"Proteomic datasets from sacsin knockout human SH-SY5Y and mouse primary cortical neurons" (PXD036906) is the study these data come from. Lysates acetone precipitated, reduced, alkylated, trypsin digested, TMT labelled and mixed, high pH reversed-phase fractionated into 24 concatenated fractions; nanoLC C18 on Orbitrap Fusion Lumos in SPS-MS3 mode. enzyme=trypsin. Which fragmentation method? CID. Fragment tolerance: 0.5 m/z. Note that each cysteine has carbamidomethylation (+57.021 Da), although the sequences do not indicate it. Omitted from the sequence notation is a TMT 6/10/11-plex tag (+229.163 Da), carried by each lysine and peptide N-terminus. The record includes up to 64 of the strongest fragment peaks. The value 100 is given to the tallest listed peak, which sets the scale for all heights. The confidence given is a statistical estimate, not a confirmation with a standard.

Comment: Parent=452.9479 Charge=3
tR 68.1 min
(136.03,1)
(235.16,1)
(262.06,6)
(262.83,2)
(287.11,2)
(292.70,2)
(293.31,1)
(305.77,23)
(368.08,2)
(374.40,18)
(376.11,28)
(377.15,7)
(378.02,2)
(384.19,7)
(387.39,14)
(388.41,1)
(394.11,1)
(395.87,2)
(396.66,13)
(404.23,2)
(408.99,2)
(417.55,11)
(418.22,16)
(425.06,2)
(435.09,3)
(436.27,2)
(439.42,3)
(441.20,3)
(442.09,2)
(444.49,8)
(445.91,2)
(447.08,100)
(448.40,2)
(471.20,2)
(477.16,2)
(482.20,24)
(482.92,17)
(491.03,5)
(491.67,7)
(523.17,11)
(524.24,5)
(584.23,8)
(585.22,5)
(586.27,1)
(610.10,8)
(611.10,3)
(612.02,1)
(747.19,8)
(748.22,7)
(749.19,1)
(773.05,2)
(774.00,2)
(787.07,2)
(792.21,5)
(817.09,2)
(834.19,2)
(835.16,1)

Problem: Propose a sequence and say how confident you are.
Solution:
* QLLYSFK: 98%

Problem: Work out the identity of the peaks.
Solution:
- y2++, 262.06
- y3++, 305.77
- b4++, 374.40
- y1, 376.11
- y1 M+1, 377.15
- y4++, 387.39
- b5++, 418.22
- p-H2O+++, 447.08
- b2, 471.20
- b6-H2O++, 482.20
- y2, 523.17
- y2 M+1, 524.24
- b3, 584.23
- y3, 610.10
- y3 M+1, 611.10
- b4, 747.19

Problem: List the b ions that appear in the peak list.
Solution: b2, b3, b4 and b5.